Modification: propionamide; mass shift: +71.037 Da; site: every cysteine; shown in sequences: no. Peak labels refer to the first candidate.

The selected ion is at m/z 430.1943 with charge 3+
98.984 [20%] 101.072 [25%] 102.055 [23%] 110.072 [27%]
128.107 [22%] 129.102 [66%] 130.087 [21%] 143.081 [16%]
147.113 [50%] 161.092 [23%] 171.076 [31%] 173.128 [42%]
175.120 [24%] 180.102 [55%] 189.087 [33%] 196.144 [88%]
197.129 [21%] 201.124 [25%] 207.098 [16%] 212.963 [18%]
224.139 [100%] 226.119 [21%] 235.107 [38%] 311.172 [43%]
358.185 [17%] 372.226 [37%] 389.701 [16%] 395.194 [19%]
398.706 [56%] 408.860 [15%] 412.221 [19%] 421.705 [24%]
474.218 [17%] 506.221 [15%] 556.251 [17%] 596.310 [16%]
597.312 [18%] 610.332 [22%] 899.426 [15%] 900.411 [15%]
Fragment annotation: [(147.113, "y1"), (372.226, "y3"), (129.102, "y1-H2O"), (130.087, "y1-NH3"), (506.221, "y8-NH3++"), (197.129, "b2-CH4SO"), (408.860, "parent-CH4SO+++"), (101.072, "imm. Q"), (102.055, "imm. E"), (110.072, "imm. H")]
Top candidate: LM(ox)QDM(ox)EHPQK
Estimated probability: 60%

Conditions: organism=Bos taurus. Digestion: trypsin. The experiment used Q Exactive HF as its mass spectrometer.